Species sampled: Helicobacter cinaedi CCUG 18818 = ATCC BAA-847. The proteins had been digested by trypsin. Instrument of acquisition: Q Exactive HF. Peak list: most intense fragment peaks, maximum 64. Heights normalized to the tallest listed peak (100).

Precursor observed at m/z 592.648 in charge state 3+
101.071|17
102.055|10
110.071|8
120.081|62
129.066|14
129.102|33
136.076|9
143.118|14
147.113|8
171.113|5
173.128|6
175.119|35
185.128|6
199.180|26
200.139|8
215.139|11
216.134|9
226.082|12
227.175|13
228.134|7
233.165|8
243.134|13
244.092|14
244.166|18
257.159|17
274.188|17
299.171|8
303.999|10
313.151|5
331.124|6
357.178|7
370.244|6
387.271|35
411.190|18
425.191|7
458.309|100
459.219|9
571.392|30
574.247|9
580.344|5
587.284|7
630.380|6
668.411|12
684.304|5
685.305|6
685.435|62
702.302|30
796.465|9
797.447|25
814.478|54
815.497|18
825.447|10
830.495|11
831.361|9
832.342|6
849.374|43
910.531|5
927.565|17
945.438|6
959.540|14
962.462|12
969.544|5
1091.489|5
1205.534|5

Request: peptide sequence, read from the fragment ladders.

The neutral mass calculated from the precursor m/z 592.648 and charge 3+ is 1774.922 Da.

y ladder, read from the C-terminal end, beginning with water plus a proton (19.018):
y1 175.119: +156.101 = R
y2 274.188: +99.069 = V
y3 387.271: +113.083 = L/I
y4 458.309: +71.038 = A
y5 571.392: +113.083 = L/I
y6 685.435: +114.043 = N
y7 814.478: +129.043 = E
y8 927.565: +113.087 = L/I
What remains between the final y ion and the whole peptide (MH+)? 848.36 = unidentified residues

b ladder, starting at 1.007 for a proton, read from the N-terminus:
b ion 129.066: +128.059 = a mass that would fit Q, or A + G
b ion 244.092: +115.026 = D
b ion 331.124: +87.032 = S
b ion 459.219: +128.095 = K
b ion 587.284: +128.065 = Q
b ion 702.302: +115.018 = D
b ion 849.374: +147.072 = F
b ion 962.462: +113.088 = L/I
b ion 1205.534: +243.072 = a mass that would fit D + Q, or E + N

From these steps alone: {128.059}DSKQDFLENLALVR. L = Leu or Ile.

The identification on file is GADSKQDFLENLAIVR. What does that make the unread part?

128.059: GA, 128.059 by calculation
The whole peptide comes to 1774.921 Da, against 1774.922 measured.

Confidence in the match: 0.99
Assigned peaks: y4 at 458.309 | y6 at 685.435 | imm F at 120.081 | y7 at 814.478 | b8 at 849.374 | y1 at 175.119 | y3 at 387.271 | y5 at 571.392 | b7 at 702.302 | y7-NH3 at 797.447 | a2 at 101.071 | y2 at 274.188 | y8 at 927.565 | y2-NH3 at 257.159 | b3 at 244.092 | b2 at 129.066 | int LE at 243.134 | b3-H2O at 226.082 | y6-NH3 at 668.411 | b9 at 962.462 | int LE-CO at 215.139 | imm E at 102.055 | y7-H2O at 796.465 | b5 at 459.219 | b8-H2O at 831.361 | int SK at 216.134 | int NL-CO at 200.139 | int NLA at 299.171 | int LEN at 357.178 | b6 at 587.284 | b8 2+ at 425.191 | int NL at 228.134 | b9-NH3 at 945.438 | int LA at 185.128 | b4 at 331.124 | y3-NH3 at 370.244 | b8-NH3 at 832.342 | y8-NH3 at 910.531 | b11 at 1205.534